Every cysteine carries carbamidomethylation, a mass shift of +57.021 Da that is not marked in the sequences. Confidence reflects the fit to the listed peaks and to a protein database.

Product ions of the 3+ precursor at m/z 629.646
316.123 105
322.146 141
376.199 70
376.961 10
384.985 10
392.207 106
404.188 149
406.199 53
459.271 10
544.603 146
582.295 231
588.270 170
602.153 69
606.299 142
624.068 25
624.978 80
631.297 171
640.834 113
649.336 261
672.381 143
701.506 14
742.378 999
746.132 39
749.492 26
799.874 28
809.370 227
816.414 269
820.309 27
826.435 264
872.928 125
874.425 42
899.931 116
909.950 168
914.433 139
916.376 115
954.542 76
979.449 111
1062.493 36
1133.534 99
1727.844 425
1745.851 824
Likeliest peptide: AANFWEDVKPSHLGTSK
Confidence: 90%
Modified residues: none; Formula: C85H127N23O26; Monoisotopic mass: 1885.9323 Da; Matched intensity: 45%; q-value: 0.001; Species: Periconia digitata; Order not shown by the fragments: N3-F4, E6-V8, P10-L13, G14-K17
Fragment assignments:
  392.207 y4+
  826.435 y8+
  954.542 y9+
  649.336 y12++
  742.378 y13++
  872.928 y15++
  404.188 b4+
  640.834 y12-NH3++
  1727.844 y15-NH3+
  899.931 y16-NH3++
  916.376 b8-NH3+
  322.146 internal-PSH

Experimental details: Sample source (organism): Periconia digitata. Sample details: strain: Y3 (CNCM I-4278); material: mycelium. Cleaved with trypsin. The instrument in this experiment was timsTOF Pro.